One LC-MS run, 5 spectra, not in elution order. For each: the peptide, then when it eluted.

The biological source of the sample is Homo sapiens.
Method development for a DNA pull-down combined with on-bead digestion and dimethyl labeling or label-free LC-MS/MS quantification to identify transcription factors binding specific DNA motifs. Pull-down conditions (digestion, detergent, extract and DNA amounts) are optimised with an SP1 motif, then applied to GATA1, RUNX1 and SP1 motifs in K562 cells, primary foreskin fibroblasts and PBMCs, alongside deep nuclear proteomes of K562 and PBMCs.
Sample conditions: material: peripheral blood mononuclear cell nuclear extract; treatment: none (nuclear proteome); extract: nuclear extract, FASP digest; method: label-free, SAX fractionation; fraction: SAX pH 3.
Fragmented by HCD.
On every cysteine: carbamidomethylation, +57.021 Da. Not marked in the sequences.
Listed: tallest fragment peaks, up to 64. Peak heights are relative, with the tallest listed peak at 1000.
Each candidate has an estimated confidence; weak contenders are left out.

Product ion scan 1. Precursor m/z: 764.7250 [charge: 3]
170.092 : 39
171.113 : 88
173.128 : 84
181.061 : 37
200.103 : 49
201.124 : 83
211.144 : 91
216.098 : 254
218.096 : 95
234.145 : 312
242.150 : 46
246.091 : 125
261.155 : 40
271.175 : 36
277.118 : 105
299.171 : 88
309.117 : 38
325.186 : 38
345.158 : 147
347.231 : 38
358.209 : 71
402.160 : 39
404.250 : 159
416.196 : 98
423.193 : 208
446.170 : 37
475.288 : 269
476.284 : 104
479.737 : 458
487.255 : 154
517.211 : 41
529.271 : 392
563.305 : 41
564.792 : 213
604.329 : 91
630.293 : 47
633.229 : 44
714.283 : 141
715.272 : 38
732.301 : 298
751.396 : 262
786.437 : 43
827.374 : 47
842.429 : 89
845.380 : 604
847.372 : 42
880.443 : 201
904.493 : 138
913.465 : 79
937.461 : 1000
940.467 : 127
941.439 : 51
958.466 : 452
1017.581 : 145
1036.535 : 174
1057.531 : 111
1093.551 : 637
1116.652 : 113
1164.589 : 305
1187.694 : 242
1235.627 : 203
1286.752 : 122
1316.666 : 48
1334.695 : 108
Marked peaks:
234.15	y2
347.23	y3
404.25	y4
475.29	y5
604.33	y6
751.40	y7
880.44	y8
937.46	y9
1036.54	y10
1093.55	y11
1164.59	y12
1235.63	y13
1334.70	y14
216.10	b2
402.16	b4
633.23	b6
732.30	b7
845.38	b8
958.47	b9
1057.53	b10
714.28	b7-H2O
715.27	b7-NH3
827.37	b8-H2O
941.44	b9-NH3
171.11	internal AV
173.13	internal IS-CO
200.10	internal QA
201.12	internal IS
242.15	internal VAA
277.12	internal EF
299.17	internal VAAG
446.17	internal DCAV
Leading candidate: SQADCAVLIVAAGVGEFEAGISK
Estimated confidence: 0.99
RT (min): 230.2

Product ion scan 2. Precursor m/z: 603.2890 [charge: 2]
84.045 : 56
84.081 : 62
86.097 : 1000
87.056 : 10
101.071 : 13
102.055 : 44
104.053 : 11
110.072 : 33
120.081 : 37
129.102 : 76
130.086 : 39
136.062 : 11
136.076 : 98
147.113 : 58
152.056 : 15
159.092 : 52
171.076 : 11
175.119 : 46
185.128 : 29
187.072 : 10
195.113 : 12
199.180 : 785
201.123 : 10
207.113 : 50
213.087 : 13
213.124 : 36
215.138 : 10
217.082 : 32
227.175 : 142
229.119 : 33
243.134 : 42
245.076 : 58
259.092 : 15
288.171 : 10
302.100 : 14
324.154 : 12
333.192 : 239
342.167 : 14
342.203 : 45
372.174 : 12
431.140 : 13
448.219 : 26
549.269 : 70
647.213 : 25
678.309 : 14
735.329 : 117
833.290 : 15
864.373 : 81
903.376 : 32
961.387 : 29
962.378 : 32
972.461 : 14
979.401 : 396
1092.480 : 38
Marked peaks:
147.11	y1
333.19	y2
448.22	y3
549.27	y4
678.31	y5
735.33	y6
864.37	y7
979.40	y8
1092.48	y9
227.18	b2
342.20	b3
129.10	y1-H2O
130.09	y1-NH3
961.39	y8-H2O
962.38	y8-NH3
199.18	a2
187.07	internal EG
201.12	internal ID-CO
217.08	internal TD
229.12	internal ID
245.08	internal DE
302.10	internal DEG
431.14	internal DEGE
84.05	immonium E-H2O
84.08	immonium K-NH3
86.10	immonium L/I
102.06	immonium E
159.09	immonium W
Leading candidate: LIDEGETDWK
Estimated confidence: 0.99
RT (min): 52.8

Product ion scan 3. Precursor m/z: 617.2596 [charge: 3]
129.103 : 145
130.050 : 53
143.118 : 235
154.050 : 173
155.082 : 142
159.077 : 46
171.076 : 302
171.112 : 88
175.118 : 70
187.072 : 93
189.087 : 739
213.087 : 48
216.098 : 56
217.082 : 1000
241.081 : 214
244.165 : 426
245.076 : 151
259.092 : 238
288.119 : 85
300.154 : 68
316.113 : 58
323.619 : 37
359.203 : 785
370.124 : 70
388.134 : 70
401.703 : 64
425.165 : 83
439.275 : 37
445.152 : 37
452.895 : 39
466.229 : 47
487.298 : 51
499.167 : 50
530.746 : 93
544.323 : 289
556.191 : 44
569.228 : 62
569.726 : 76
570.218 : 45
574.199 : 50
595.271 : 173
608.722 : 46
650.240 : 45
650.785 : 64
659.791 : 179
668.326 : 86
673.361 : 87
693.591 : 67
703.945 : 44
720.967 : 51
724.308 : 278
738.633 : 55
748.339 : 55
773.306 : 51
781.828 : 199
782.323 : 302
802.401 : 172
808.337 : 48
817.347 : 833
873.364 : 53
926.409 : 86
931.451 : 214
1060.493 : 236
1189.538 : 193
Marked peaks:
175.12	y1
359.20	y3
487.30	y4
544.32	y5
673.36	y6
802.40	y7
401.70	y7++
931.45	y8
466.23	y8++
1060.49	y9
530.75	y9++
1189.54	y10
595.27	y10++
659.79	y11++
724.31	y12++
781.83	y13++
817.35	y14++
217.08	b2
288.12	b3
650.79	y11-H2O++
773.31	y13-NH3++
808.34	y14-H2O++
873.36	y15-NH3++
189.09	a2
159.08	internal AD-CO
187.07	internal AD
241.08	internal EE-H2O
245.08	internal DE
259.09	internal EE
316.11	internal EAD
370.12	internal EEE-H2O
388.13	internal EEE
782.32	y13++ iso1
Leading candidate: SEADEEEEEEEGKPSR
Estimated confidence: 0.99
RT (min): 15.4

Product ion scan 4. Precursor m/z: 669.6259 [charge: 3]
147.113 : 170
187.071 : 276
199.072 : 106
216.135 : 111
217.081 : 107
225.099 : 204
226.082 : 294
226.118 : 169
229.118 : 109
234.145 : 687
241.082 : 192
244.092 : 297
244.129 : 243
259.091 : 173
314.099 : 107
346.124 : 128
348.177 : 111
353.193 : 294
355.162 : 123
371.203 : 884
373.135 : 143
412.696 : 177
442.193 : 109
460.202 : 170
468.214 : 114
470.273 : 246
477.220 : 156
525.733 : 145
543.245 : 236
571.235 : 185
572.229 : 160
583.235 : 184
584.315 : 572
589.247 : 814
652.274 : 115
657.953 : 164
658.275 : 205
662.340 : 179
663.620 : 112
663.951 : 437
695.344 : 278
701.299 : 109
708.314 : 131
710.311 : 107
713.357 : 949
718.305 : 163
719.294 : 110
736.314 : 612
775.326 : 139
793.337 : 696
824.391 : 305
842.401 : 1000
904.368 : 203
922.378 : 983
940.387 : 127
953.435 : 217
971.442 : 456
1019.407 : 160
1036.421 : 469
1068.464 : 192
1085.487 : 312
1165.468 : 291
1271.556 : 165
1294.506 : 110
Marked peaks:
147.11	y1
234.15	y2
371.20	y3
470.27	y4
584.32	y5
713.36	y6
842.40	y7
971.44	y8
1085.49	y9
543.25	y9++
1271.56	y11
244.13	b2
460.20	b4
589.25	b5
736.31	b6
793.34	b7
922.38	b8
1036.42	b9
1165.47	b10
583.24	b10++
1294.51	b11
353.19	y3-H2O
695.34	y6-H2O
348.18	y6-H2O++
824.39	y7-H2O
412.70	y7-H2O++
953.44	y8-H2O
477.22	y8-H2O++
1068.46	y9-NH3
701.30	y12-NH3++
226.12	b2-H2O
442.19	b4-H2O
571.24	b5-H2O
718.31	b6-H2O
719.29	b6-NH3
775.33	b7-H2O
904.37	b8-H2O
216.14	a2
663.62	parent-H2O+++
663.95	parent-NH3+++
187.07	internal GE
199.07	internal SE-H2O
217.08	internal SE
225.10	internal HS
226.08	internal EN-H2O
241.08	internal EE-H2O
244.09	internal EN
259.09	internal EE
346.12	internal SEE
373.14	internal ENE
Leading candidate: KDSEEFGENEEENVHSK
Estimated confidence: 0.99
RT (min): 20.0

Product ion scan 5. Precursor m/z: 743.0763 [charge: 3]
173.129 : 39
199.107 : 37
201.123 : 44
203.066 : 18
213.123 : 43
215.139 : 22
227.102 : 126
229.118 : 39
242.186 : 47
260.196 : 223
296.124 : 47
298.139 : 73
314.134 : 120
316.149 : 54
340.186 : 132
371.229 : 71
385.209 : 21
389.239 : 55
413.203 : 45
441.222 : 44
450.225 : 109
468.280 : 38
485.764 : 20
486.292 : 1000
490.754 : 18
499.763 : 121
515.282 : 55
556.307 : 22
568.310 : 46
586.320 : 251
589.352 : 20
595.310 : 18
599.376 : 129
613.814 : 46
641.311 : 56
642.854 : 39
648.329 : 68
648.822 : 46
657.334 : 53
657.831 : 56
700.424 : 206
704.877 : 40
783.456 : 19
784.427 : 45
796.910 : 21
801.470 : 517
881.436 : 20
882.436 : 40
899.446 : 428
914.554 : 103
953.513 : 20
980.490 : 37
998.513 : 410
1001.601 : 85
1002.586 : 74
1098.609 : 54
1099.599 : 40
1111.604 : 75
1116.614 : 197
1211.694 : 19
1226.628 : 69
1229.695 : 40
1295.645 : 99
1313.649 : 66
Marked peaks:
260.20	y2
389.24	y3
486.29	y4
599.38	y5
700.42	y6
801.47	y7
914.55	y8
1116.61	y10
1229.70	y11
242.19	b2
371.23	b3
515.28	b5
586.32	b6
784.43	b8
899.45	b9
450.23	b9++
998.51	b10
499.76	b10++
1111.60	b11
556.31	b11++
1226.63	b12
613.81	b12++
1313.65	b13
657.33	b13++
468.28	y4-H2O
783.46	y7-H2O
1098.61	y10-H2O
1099.60	y10-NH3
1211.69	y11-H2O
568.31	b6-H2O
881.44	b9-H2O
441.22	b9-H2O++
490.75	b10-H2O++
1295.65	b13-H2O
648.33	b13-H2O++
648.82	b13-NH3++
704.88	b14-H2O++
173.13	internal SL-CO
199.11	internal PT
201.12	internal SL
203.07	internal DS
215.14	internal LT
227.10	internal PE
229.12	internal LD
296.12	internal PTD-H2O
298.14	internal TDV-H2O
314.13	internal PTD
316.15	internal TDV
340.19	internal IPE
413.20	internal PTDV
641.31	internal PTDVLD
657.83	b13++ iso1
Leading candidate: KLEGSAPTDVLDSLTTIPELK
Estimated confidence: 0.99
RT (min): 205.6